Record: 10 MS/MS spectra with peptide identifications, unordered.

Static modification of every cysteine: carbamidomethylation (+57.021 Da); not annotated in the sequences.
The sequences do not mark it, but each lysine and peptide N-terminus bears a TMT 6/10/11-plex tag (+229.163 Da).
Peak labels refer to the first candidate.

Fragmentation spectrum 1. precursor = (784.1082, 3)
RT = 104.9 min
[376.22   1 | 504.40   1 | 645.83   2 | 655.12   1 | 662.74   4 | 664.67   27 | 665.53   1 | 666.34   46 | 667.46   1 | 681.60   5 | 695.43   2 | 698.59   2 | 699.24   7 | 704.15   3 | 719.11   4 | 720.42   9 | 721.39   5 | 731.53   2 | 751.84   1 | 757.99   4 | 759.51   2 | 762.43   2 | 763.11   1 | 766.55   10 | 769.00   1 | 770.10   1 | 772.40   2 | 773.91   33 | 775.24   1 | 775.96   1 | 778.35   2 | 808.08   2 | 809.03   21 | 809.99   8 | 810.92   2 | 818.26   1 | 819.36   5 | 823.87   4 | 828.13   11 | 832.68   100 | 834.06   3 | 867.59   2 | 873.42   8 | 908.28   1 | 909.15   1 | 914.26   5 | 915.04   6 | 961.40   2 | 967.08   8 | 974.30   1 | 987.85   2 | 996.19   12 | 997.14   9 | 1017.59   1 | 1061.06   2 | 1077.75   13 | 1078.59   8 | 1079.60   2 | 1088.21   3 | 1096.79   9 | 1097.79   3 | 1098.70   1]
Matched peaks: 766.55 is y9 2+ | 873.42 is y11 2+ +VD | 819.36 is b6 | 915.04 is b13-H2O 2+ | 778.35 is precursor-H2O 3+
Interpretation: SSSNVDKNVQESLQK - 90%
Theoretical neutral mass: 2349.3108 Da
Explained intensity: 7%
Bonds covered: 2 of 14
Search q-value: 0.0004
Organism: Rattus norvegicus
Observed mass: 2349.303 Da

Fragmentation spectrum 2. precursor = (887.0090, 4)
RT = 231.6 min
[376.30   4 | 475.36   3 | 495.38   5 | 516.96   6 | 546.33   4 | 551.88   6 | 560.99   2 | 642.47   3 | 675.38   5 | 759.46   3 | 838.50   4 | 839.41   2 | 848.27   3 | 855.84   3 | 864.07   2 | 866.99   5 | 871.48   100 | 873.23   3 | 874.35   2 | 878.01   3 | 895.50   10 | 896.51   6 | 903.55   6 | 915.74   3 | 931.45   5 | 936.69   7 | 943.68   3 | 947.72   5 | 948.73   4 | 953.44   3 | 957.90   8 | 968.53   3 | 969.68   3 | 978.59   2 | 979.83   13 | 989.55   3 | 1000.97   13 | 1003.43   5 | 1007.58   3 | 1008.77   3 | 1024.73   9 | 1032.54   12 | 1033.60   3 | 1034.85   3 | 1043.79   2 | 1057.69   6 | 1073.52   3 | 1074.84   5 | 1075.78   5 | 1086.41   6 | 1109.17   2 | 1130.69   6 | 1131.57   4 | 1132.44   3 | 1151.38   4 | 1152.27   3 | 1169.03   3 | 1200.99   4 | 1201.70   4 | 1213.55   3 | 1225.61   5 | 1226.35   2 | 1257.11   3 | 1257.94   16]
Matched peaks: 376.30 is y1 +K | 475.36 is y2 +V | 546.33 is y3 +A | 675.38 is y4 +E | 838.50 is y5 +Y | 895.50 is y6 +G | 1032.54 is y7 +H | 759.46 is b5 | 1007.58 is b7 +FT | 979.83 is b13 2+ | 957.90 is b21 3+ | 1000.97 is b22 3+ +E | 1024.73 is b23 3+ +A | 989.55 is b7-H2O | 839.41 is y5 13C | 896.51 is y6 13C | 1033.60 is y7 13C
Interpretation: VYGPIFTLYLGM[Oxidation]KPFVVLHGYEAVK - 99%
Theoretical neutral mass: 3544.0176 Da
Explained intensity: 27%
Bonds covered: 10 of 24
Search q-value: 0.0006
Organism: Rattus norvegicus
Observed mass: 3544.007 Da

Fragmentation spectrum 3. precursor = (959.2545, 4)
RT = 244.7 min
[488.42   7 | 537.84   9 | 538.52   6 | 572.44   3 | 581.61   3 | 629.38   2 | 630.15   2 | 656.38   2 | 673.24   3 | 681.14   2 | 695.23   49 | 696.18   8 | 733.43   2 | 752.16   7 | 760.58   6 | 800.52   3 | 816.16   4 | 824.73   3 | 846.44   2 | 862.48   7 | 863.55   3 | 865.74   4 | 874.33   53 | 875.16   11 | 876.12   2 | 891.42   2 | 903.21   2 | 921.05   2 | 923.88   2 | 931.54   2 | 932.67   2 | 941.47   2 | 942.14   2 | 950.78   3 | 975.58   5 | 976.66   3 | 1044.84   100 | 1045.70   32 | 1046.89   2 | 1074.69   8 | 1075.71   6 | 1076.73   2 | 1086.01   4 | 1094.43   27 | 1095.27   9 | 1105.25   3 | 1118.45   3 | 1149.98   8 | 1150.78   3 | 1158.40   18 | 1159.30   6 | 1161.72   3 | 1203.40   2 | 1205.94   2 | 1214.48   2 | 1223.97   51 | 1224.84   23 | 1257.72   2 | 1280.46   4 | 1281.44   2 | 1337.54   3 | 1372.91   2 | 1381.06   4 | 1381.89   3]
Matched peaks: 1044.84 is y16 2+ | 1094.43 is y17 2+ +V | 1158.40 is y18 2+ +Q | 1223.97 is y19 2+ +M | 1280.46 is y20 2+ +I | 733.43 is b5 | 862.48 is b6 +E | 975.58 is b7 +L | 1074.69 is b8 +V | 537.84 is b8 2+ | 1161.72 is b9 +S | 874.33 is b14 2+ | 1257.72 is b10-H2O | 695.23 is y10 2+ or b11 2+ | 863.55 is b6 13C | 976.66 is b7 13C | 1075.71 is b8 13C
Interpretation: VFSAVELVSNIMQVPEEETIPVEKLDGSCR - 90%
Theoretical neutral mass: 3832.9997 Da
Explained intensity: 62%
Bonds covered: 10 of 29
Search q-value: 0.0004
Organism: Rattus norvegicus
Observed mass: 3832.989 Da

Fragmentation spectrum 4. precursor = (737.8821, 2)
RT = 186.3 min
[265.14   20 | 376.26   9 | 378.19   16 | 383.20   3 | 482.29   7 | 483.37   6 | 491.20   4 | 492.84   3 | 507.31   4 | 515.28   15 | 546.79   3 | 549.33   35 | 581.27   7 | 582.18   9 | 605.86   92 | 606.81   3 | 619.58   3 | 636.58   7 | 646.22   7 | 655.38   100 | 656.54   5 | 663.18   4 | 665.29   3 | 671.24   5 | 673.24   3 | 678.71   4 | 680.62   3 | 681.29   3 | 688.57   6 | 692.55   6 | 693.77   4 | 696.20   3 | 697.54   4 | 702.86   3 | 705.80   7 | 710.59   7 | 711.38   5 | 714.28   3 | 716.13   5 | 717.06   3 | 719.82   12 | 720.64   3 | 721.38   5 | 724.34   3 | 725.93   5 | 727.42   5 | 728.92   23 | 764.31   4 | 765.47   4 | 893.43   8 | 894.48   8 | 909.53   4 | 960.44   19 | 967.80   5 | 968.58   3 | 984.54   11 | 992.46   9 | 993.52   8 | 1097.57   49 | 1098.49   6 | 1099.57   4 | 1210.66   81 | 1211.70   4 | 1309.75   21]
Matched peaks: 376.26 is y1 +K | 507.31 is y2 +M | 636.58 is y3 +E | 765.47 is y4 +E | 383.20 is y4 2+ | 581.27 is b3 +DVH | 710.59 is b4 +E | 728.92 is precursor-H2O 2+
Interpretation: DVHEEEMK - 85%; none of these - 15%
Theoretical neutral mass: 1473.7539 Da
Explained intensity: 9%
Bonds covered: 5 of 7
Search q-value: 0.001
Organism: Rattus norvegicus
Observed mass: 1473.750 Da

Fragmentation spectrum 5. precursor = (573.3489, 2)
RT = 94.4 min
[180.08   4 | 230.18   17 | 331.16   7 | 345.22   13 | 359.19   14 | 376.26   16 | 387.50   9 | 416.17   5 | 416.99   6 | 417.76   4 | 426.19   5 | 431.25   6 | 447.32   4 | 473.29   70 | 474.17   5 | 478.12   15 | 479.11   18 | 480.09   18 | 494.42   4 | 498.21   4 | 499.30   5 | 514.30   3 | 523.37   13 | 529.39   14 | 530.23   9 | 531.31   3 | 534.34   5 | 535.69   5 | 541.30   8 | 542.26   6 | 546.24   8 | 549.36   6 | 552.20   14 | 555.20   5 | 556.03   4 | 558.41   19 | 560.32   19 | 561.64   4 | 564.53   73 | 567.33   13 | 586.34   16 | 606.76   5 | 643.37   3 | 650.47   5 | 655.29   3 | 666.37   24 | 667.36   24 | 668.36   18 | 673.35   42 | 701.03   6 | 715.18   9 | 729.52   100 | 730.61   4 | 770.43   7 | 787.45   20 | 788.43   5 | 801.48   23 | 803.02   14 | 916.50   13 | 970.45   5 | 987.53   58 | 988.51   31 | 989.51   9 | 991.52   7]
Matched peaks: 376.26 is y1 +K | 473.29 is y2 +P | 586.34 is y3 +I | 787.45 is y6 +GGS | 359.19 is b1 +E | 416.17 is b2 +G | 560.32 is b4 +GS | 655.29 is b5-H2O | 331.16 is a1 | 673.35 is y4 or b5 | 564.53 is precursor-H2O 2+ | 474.17 is y2 13C | 788.43 is y6 13C
Interpretation: EGGSIPK - 99%
Theoretical neutral mass: 1144.6858 Da
Explained intensity: 32%
Bonds covered: 5 of 6
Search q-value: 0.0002
Observed mass: 1144.683 Da

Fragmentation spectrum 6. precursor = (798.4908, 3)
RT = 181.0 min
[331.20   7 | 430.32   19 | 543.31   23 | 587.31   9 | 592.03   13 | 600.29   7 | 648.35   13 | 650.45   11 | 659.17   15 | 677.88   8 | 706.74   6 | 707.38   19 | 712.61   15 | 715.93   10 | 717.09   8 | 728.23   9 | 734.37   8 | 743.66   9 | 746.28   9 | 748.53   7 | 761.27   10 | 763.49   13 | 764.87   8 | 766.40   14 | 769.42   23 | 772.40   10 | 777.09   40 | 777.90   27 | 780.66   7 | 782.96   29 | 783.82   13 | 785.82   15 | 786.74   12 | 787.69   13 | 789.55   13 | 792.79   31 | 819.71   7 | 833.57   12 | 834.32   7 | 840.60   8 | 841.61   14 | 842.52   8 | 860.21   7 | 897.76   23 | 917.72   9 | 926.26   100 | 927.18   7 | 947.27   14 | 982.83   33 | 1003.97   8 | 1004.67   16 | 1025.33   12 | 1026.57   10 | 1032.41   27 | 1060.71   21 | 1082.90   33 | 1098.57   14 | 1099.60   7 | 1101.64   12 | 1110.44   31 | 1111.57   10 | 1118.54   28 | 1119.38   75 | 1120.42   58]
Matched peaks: 600.29 is y5 | 841.61 is y7 +LQ | 1098.57 is y9 +QE | 926.26 is y14 2+ | 982.83 is y15 2+ +I | 1032.41 is y16 2+ +V | 331.20 is b1 +T | 430.32 is b2 +V | 543.31 is b3 +I | 592.03 is b7 2+ | 648.35 is b8 2+ +L | 712.61 is b9 2+ +Q | 777.09 is b10 2+ +E | 897.76 is b12 2+ +LQ | 947.27 is b13 2+ +V | 1060.71 is b15 2+ +NL | 1110.44 is b16 2+ +V | 792.79 is precursor-H2O 3+ | 842.52 is y7 13C | 1099.60 is y9 13C
Interpretation: TVIPANKLQELQVNLVR - 99%
Theoretical neutral mass: 2392.4572 Da
Explained intensity: 41%
Bonds covered: 11 of 16
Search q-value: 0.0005
Organism: Rattus norvegicus
Observed mass: 2392.451 Da

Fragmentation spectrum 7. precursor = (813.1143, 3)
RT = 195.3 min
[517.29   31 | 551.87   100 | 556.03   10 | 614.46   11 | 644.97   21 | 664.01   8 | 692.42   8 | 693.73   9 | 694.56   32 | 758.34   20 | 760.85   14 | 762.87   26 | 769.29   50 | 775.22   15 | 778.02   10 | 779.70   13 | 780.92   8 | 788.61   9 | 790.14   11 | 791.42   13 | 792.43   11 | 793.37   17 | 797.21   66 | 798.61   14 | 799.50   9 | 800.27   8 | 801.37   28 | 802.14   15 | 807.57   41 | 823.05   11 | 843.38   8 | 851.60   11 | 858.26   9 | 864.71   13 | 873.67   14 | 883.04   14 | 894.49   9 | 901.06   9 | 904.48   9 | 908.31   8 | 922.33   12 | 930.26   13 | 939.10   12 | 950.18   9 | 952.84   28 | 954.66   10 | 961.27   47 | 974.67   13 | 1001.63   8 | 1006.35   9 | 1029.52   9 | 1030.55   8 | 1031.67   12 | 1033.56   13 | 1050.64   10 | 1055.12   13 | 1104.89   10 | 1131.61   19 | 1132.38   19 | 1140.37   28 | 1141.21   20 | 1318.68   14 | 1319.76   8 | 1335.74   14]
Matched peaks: 692.42 is y4 | 793.37 is y5 +T | 922.33 is y6 +E | 1050.64 is y7 +Q | 1335.74 is y9 +WV | 961.27 is y12 2+ +LKD | 517.29 is b3 +ATD | 551.87 is b6 2+ +LKD | 644.97 is b7 2+ +W | 694.56 is b8 2+ +V | 758.34 is b9 2+ +Q | 823.05 is b10 2+ +E | 873.67 is b11 2+ +T | 939.10 is b12 2+ +M | 974.67 is b13 2+ +A | 769.29 is b14 3+ +K | 904.48 is y11 2+ or y6-H2O
Interpretation: ATDLKDWVQETMAKN - 99%
Theoretical neutral mass: 2436.3291 Da
Explained intensity: 38%
Bonds covered: 10 of 14
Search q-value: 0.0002
Organism: Rattus norvegicus
Observed mass: 2436.321 Da

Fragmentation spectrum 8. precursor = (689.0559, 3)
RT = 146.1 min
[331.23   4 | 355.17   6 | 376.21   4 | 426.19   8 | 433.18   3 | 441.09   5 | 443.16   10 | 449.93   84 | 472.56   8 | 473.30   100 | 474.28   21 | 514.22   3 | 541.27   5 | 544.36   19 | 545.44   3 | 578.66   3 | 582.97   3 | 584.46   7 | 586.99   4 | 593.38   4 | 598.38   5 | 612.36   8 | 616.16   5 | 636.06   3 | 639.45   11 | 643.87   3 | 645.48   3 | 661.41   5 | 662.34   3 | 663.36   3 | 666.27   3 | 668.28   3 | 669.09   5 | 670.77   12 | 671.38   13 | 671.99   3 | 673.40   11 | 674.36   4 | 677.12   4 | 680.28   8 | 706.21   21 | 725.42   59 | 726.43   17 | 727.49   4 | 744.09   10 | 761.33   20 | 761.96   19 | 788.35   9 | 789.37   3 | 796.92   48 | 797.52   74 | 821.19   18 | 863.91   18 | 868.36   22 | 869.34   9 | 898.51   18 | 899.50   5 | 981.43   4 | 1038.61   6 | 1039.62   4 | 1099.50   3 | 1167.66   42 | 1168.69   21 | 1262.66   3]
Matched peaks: 376.21 is y1 +K | 473.30 is y2 +P | 544.36 is y3 +A | 673.40 is y4 +E | 898.51 is y6 +PQ | 449.93 is y6 2+ | 514.22 is y7 2+ +E | 670.77 is y10 2+ +PSE | 868.36 is y14 2+ | 331.23 is b1 +T | 541.27 is b3 +PL | 612.36 is b4 +A | 725.42 is b5 +L | 1038.61 is b8 +PSE | 1167.66 is b9 +E | 761.33 is b12 2+ +PQE | 796.92 is b13 2+ +A | 474.28 is y2 13C | 545.44 is y3 13C | 674.36 is y4 13C | 726.43 is b5 13C | 899.50 is y6 13C | 1039.62 is b8 13C | 1168.69 is b9 13C
Interpretation: TPLALPSEEPQEAPK - 99%
Theoretical neutral mass: 2064.1509 Da
Explained intensity: 62%
Bonds covered: 10 of 14
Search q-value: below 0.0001
Organism: Rattus norvegicus
Observed mass: 2064.146 Da

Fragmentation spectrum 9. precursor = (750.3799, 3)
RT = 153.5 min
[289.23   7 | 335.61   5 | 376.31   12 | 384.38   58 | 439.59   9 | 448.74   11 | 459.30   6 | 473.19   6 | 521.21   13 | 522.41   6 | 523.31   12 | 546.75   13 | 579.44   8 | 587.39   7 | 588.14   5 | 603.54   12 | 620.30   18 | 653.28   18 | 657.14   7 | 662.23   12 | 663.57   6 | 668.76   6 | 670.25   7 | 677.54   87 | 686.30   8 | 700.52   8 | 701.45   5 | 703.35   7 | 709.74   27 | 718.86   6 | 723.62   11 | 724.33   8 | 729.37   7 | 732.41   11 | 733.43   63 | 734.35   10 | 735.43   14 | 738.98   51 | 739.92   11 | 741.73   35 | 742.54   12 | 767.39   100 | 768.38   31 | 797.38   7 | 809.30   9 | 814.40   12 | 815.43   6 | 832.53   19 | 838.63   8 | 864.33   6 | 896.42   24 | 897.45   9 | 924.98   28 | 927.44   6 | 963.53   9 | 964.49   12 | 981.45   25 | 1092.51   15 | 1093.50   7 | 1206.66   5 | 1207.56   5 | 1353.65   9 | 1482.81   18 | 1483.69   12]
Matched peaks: 376.31 is y1 +K | 523.31 is y2 +M[Oxidation] | 670.25 is y3 +F | 335.61 is y3 2+ | 767.39 is y4 +P | 384.38 is y4 2+ | 896.42 is y5 +E | 448.74 is y5 2+ | 579.44 is y7 2+ +NF | 521.21 is b2 +YQ | 620.30 is b3 +V | 963.53 is b6 +QSQ | 1092.51 is b7 +E | 546.75 is b7 2+ | 1206.66 is b8 +N | 1353.65 is b9 +F | 677.54 is b9 2+ | 1482.81 is b10 +E | 741.73 is b10 2+ | 653.28 is y3-NH3 | 768.38 is y4 13C | 897.45 is y5 13C | 1093.50 is b7 13C | 1483.69 is b10 13C
Interpretation: YQVQSQENFEPFM[Oxidation]K - 99%
Theoretical neutral mass: 2248.1240 Da
Explained intensity: 52%
Bonds covered: 10 of 13
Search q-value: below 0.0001
Organism: Rattus norvegicus
Observed mass: 2248.118 Da

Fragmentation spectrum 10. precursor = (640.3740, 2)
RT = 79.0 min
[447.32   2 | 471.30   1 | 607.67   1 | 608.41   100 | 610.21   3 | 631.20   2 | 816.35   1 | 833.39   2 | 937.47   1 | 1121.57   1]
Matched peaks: 447.32 is y2 +AK | 471.30 is b2 +IQ | 833.39 is b5 +M[Oxidation]SQ | 816.35 is b5-NH3
Interpretation: IQM[Oxidation]SQAK - 90%
Theoretical neutral mass: 1278.7372 Da
Explained intensity: 6%
Bonds covered: 2 of 6
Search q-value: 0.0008
Observed mass: 1278.733 Da

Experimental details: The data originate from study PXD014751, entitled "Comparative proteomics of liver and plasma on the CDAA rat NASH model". Species: Rattus norvegicus. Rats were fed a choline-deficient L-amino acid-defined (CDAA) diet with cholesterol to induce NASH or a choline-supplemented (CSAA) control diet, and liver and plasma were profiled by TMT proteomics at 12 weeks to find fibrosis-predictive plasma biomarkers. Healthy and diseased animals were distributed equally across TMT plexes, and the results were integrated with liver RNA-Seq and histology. Experimental condition: strain: Han Wistar (RjHan:WI); time: 12 weeks on diet; diet: CDAA and CSAA animals mixed in one TMT plex. The enzyme used for digestion was trypsin. Fragmentation was carried out by CID, with Orbitrap Fusion Lumos as the instrument. Fragment masses are of low resolution, good to about 0.5 m/z.